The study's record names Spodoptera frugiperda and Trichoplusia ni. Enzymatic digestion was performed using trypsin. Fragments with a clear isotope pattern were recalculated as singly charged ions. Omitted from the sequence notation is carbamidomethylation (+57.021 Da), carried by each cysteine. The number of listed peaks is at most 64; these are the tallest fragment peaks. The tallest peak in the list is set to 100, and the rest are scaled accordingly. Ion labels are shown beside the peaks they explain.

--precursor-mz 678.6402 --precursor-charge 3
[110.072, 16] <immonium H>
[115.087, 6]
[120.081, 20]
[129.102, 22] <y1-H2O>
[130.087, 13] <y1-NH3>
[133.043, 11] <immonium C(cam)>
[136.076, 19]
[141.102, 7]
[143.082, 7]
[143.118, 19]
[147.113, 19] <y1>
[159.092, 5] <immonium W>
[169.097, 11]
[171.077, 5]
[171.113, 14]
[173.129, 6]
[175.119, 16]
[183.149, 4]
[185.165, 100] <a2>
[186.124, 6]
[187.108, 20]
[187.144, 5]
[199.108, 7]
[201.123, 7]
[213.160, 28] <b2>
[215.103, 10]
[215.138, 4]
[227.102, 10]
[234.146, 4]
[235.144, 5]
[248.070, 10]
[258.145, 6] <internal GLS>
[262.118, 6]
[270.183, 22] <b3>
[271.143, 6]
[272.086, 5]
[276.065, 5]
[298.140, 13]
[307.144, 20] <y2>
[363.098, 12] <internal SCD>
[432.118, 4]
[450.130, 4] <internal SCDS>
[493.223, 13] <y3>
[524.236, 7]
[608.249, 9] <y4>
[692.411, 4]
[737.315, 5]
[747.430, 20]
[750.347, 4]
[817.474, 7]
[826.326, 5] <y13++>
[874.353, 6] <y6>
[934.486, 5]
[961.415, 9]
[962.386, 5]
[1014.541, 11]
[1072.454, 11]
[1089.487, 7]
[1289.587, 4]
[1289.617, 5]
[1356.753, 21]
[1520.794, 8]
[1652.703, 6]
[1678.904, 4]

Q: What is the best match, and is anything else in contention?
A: VIGLSCDSIQSHEDWCK
ID confidence: 99%
Alternatives: none

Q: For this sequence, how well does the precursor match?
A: Calculated m/z: 678.6400; error: +0.3 ppm.

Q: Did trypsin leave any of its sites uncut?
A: Missed cleavages: none.

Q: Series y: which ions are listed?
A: y1, y2, y3, y4, y6 and y13.